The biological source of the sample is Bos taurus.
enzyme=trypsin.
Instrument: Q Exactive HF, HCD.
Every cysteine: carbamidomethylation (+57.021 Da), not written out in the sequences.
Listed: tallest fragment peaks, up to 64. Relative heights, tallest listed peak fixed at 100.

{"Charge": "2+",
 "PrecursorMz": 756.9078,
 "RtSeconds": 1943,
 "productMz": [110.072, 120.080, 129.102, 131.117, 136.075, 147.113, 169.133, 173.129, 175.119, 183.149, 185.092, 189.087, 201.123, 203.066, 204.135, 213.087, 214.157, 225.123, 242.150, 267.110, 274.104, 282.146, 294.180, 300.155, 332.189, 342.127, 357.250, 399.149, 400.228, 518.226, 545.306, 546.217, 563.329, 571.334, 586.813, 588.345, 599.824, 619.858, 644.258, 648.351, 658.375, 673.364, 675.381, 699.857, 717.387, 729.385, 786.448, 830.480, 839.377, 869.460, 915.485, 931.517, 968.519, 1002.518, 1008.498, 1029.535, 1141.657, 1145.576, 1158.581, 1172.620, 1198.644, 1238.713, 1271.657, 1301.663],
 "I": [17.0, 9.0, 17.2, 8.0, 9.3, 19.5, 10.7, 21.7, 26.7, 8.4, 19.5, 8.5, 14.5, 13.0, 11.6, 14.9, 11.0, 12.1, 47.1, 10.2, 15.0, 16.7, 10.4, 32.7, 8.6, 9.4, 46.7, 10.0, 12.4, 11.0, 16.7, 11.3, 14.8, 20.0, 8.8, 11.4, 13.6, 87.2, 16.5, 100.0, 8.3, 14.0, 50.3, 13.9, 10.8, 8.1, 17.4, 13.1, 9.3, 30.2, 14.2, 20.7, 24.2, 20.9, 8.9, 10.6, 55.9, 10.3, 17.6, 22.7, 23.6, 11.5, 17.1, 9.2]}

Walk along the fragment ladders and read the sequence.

The precursor ion (m/z 756.9078, charge 2+) has a neutral mass of 1511.801 Da.

y series, C-terminal residue first, counted from water plus a proton (19.018):
y1 147.113: +128.095 = K
y2 204.135: +57.022 = G
y3 332.189: +128.054 = Q
y5 545.306: +213.117 = possibly G + R, or N + V
y6 673.364: +128.058 = Q
y7 786.448: +113.084 = L/I
y8 915.485: +129.037 = E
y9 1029.535: +114.050 = N
y10 1158.581: +129.046 = E
y11 1271.657: +113.076 = L/I
From the end of the y ladder to the whole peptide (MH+): 241.15 = possibly L/I + Q

b series, read from the N-terminus, starting from a proton (1.007):
b2 242.150: +241.143 = possibly L/I + Q
b 968.519: +726.369 = unidentified residues

Sequence with mass gaps: [gap 241.143]LENELQ[gap 213.117]QGK. Each L may be isoleucine.

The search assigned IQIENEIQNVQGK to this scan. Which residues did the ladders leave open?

241.143 Da is IQ, whose residues add up to 241.143.
213.117 Da is NV, whose residues add up to 213.111.
The peptide's calculated mass is 1511.794 Da.

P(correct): 99%
Peak labels: 129.102 y(1)-H2O; 147.113 y(1); 204.135 y(2); 214.157 a(2); 225.123 b(2)-NH3; 242.150 b(2); 332.189 y(3); 545.306 y(5); 673.364 y(6); 786.448 y(7); 915.485 y(8); 968.519 b(8); 1029.535 y(9); 1158.581 y(10); 1271.657 y(11)
Probable co-eluting peptide: DPEGFVGHPVNAFK (2+, m/z 757.38): 213.087 b(2); 294.180 y(2); 399.149 b(4); 546.217 b(5); 675.381 y(6); 869.460 y(8); 1172.620 y(11); 1301.663 y(12)